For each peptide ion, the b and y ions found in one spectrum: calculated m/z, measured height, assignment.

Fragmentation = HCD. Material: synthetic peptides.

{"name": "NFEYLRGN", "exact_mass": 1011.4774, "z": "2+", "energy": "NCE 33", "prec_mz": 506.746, "masses": [262.119, 391.161, 449.725, 459.267, 622.331, 751.373, 898.442], "heights": [12, 7, 1, 4, 59, 100, 11], "annotation": ["b2", "b3", "y7^2", "y4", "y5", "y6", "y7"]}

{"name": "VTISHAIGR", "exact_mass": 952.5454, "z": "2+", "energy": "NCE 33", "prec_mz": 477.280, "masses": [175.119, 201.123, 232.140, 277.164, 320.680, 345.224, 377.222, 416.262, 427.746, 553.320, 640.353, 753.437, 779.441, 854.484], "heights": [100, 46, 11, 33, 35, 22, 28, 48, 31, 41, 100, 49, 5, 15], "annotation": ["y1", "b2", "y2", "y5^2", "y6^2", "y3", "y7^2", "y4", "y8^2", "y5", "y6", "y7", "b8", "y8"]}

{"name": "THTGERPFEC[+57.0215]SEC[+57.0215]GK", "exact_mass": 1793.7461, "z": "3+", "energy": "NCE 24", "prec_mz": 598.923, "masses": [239.114, 340.162, 728.303, 778.827], "heights": [38, 5, 24, 100], "annotation": ["b2", "b3", "y12^2", "y13^2"]}

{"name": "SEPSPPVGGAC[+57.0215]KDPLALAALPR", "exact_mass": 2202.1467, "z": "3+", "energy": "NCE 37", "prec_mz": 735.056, "masses": [175.119, 217.082, 272.172, 314.135, 385.256, 456.293, 461.298, 527.330, 640.414, 711.451, 726.903, 755.414, 804.948, 824.535, 853.475, 902.001, 921.588, 945.517, 994.043, 1036.615, 1164.710, 1324.741, 1395.778, 1452.799, 1509.821, 1608.889, 1705.942], "heights": [8, 19, 15, 2, 7, 23, 4, 44, 42, 56, 2, 14, 5, 13, 24, 57, 100, 6, 3, 20, 6, 5, 2, 3, 9, 4, 5], "annotation": ["y1", "b2", "y2", "b3", "y3", "y4", "y9^2", "y5", "y6", "y7", "y14^2", "y15^2", "y16^2", "y8", "y17^2", "y18^2", "y9", "y19^2", "y20^2", "y10", "y11", "y12", "y13", "y14", "y15", "y16", "y17"]}

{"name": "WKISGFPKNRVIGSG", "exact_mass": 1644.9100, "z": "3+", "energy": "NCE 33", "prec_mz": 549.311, "masses": [163.071, 220.093, 315.182, 333.177, 415.746, 428.266, 464.272, 515.298, 537.806, 566.317, 572.319, 588.346, 607.843, 609.833, 657.378, 666.375, 702.389, 719.388, 730.423, 742.430, 830.484, 927.537, 1074.605, 1131.627, 1218.659], "heights": [8, 4, 9, 2, 1, 8, 50, 3, 7, 10, 3, 3, 1, 49, 7, 100, 24, 4, 42, 1, 11, 56, 2, 5, 11], "annotation": ["y2", "y3", "b2", "y4", "y8^2", "b3", "y9^2", "b4", "y10^2", "y11^2", "b5", "y6", "b10^2", "y12^2", "b11^2", "y13^2", "y7", "b6", "y14^2", "b13^2", "y8", "y9", "y10", "y11", "y12"]}

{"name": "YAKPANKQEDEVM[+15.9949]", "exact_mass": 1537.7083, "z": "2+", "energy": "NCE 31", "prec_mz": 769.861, "masses": [166.053, 235.108, 265.122, 363.203, 460.255, 531.293, 573.283, 588.764, 637.804, 652.811, 687.338, 688.330, 773.430, 894.387, 1008.430, 1030.532, 1079.467, 1145.559, 1176.520, 1274.601, 1373.670], "heights": [63, 18, 33, 14, 4, 5, 10, 8, 21, 34, 31, 4, 5, 8, 6, 6, 4, 7, 100, 19, 13], "annotation": ["y1", "b2", "y2", "b3", "b4", "b5", "b10^2", "y10^2", "b11^2", "y11^2", "b12^2", "y12^2", "b7", "y7", "y8", "b9", "y9", "b10", "y10", "b11", "b12"]}

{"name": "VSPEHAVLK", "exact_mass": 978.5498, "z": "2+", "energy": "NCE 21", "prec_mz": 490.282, "masses": [147.113, 187.108, 397.232, 440.748, 567.361, 696.404, 793.457, 833.452, 880.489], "heights": [2, 13, 100, 19, 2, 1, 22, 1, 2], "annotation": ["y1", "b2", "y7^2", "y8^2", "y5", "y6", "y7", "b8", "y8"]}

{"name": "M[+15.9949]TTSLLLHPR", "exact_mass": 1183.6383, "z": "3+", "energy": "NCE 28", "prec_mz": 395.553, "masses": [175.119, 205.119, 249.090, 261.661, 272.172, 318.203, 350.138, 374.745, 409.231, 418.261, 437.170, 468.785, 519.309, 522.315, 550.254, 635.399, 663.338, 748.483, 835.515], "heights": [13, 22, 13, 13, 100, 27, 1, 25, 91, 36, 2, 23, 3, 93, 2, 62, 1, 17, 14], "annotation": ["y1", "y3^2", "b2", "y4^2", "y2", "y5^2", "b3", "y6^2", "y3", "y7^2", "b4", "y8^2", "y9^2", "y4", "b5", "y5", "b6", "y6", "y7"]}

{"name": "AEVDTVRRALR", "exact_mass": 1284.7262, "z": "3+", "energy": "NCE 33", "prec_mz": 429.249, "masses": [175.119, 201.087, 258.174, 288.203, 300.155, 359.240, 385.759, 436.283, 493.796, 499.773, 515.341, 543.331, 556.315, 607.852], "heights": [43, 70, 5, 5, 2, 15, 5, 55, 40, 8, 5, 100, 5, 52], "annotation": ["y1", "b2", "y4^2", "y2", "b3", "y3", "y6^2", "y7^2", "y8^2", "b9^2", "y4", "y9^2", "b10^2", "y10^2"]}

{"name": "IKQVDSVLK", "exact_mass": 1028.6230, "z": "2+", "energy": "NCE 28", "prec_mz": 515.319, "masses": [147.113, 242.186, 260.197, 370.245, 385.724, 394.729, 446.297, 458.777, 469.313, 561.324, 584.340, 660.393, 770.441, 788.451, 883.525, 916.546], "heights": [16, 23, 6, 11, 4, 1, 9, 58, 2, 7, 5, 25, 16, 100, 6, 9], "annotation": ["y1", "b2", "y2", "b3", "b7^2", "y7^2", "y4", "y8^2", "b4", "y5", "b5", "y6", "b7", "y7", "b8", "y8"]}

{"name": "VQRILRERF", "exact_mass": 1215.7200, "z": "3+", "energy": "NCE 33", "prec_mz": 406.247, "masses": [166.086, 226.119, 228.134, 322.187, 360.711, 383.756, 384.235, 417.253, 448.277, 451.230, 497.319, 559.333], "heights": [75, 25, 50, 100, 25, 50, 75, 100, 75, 75, 25, 50], "annotation": ["y1", "y3^2", "b2", "y2", "y5^2", "b6^2", "b3", "y6^2", "b7^2", "y3", "b4", "y8^2"]}

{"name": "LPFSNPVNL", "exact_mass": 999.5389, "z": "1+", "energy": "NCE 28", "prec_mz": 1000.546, "masses": [211.144, 246.145, 345.213, 358.213, 442.266, 445.245, 556.309, 559.287, 643.341, 656.340, 755.409, 790.409, 869.452, 887.462], "heights": [10, 19, 3, 11, 94, 9, 18, 100, 6, 14, 43, 3, 30, 28], "annotation": ["b2", "y2", "y3", "b3", "y4", "b4", "y5", "b5", "y6", "b6", "b7", "y7", "b8", "y8"]}

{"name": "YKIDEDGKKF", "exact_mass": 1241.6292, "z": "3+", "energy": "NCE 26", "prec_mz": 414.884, "masses": [166.086, 240.152, 260.642, 292.166, 294.181, 297.666, 325.163, 362.187, 382.677, 405.250, 411.187, 419.701, 422.276, 476.243, 479.298, 520.277, 539.282, 540.290, 594.325, 649.319, 723.367, 764.346, 838.394, 951.478], "heights": [10, 50, 1, 20, 7, 26, 4, 21, 2, 6, 2, 18, 1, 100, 13, 20, 6, 56, 22, 5, 12, 12, 18, 1], "annotation": ["y1", "y4^2", "b4^2", "b2", "y2", "y5^2", "b5^2", "y6^2", "b6^2", "b3", "b7^2", "y7^2", "y3", "y8^2", "y4", "b4", "b9^2", "y9^2", "y5", "b5", "y6", "b6", "y7", "y8"]}